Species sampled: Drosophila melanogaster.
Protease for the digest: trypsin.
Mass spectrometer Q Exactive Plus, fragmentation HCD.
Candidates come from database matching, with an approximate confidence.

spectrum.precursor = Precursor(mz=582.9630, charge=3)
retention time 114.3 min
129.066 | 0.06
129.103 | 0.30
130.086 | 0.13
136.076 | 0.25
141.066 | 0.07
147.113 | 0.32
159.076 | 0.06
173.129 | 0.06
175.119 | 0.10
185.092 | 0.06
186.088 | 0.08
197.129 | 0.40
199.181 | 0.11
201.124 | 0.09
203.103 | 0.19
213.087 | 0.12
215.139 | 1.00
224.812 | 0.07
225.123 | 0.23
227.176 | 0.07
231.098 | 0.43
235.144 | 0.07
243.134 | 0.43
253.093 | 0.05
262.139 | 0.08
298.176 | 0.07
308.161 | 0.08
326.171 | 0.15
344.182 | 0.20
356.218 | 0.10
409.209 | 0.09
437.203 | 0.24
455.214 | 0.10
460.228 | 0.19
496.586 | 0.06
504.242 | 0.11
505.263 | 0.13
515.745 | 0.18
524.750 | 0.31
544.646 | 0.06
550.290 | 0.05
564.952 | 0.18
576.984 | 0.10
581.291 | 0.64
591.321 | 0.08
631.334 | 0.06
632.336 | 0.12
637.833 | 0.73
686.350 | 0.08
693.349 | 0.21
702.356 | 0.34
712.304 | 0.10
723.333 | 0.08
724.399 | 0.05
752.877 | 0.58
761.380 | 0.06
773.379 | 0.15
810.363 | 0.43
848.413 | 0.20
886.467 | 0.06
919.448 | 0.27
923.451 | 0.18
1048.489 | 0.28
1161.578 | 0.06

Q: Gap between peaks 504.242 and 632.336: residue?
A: A residue mass of 128.095, that of lysine (K), matches the observed gap of 128.094.

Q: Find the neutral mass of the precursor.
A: 1745.867 Da [(m/z − 1.00728) × 3].

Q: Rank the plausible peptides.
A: ELTELLEASEKNQDK
Estimated confidence: 99%

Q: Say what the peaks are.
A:
m/z 215.14: a2
m/z 637.83: y11++
m/z 581.29: y10++
m/z 752.88: y13++
m/z 243.13: b2
m/z 231.10: int TE
m/z 702.36: y12++
m/z 147.11: y1
m/z 524.75: y9++
m/z 129.10: y1-H2O
m/z 1048.49: y9
m/z 919.45: y8
m/z 225.12: b2-H2O
m/z 693.35: y12-H2O++
m/z 344.18: b3
m/z 848.41: y7
m/z 460.23: y8++
m/z 203.10: int TE-CO
m/z 515.75: y9-H2O++
m/z 326.17: b3-H2O
m/z 130.09: y1-NH3
m/z 213.09: int TE-H2O
m/z 632.34: y5
m/z 199.18: int LL-CO
m/z 504.24: y4
m/z 455.21: b4-H2O
m/z 356.22: int ELL
m/z 308.16: y5-NH3++
m/z 262.14: y2
m/z 141.07: int AS-H2O
m/z 227.18: int LL
m/z 761.38: y6
m/z 1161.58: y10
m/z 159.08: int AS

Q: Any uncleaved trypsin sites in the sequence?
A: 1; cleavage was missed after K11.

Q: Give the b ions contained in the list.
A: b2 and b3.

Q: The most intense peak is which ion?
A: The signal at m/z 215.139 corresponds to a2, namely the first 2 residues (EL), charge 1+, minus CO.

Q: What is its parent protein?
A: Nucleoprotein TPR (Mgtor, A1Z8P9), residues 551 to 565; it is shared, with other genes numbering 1.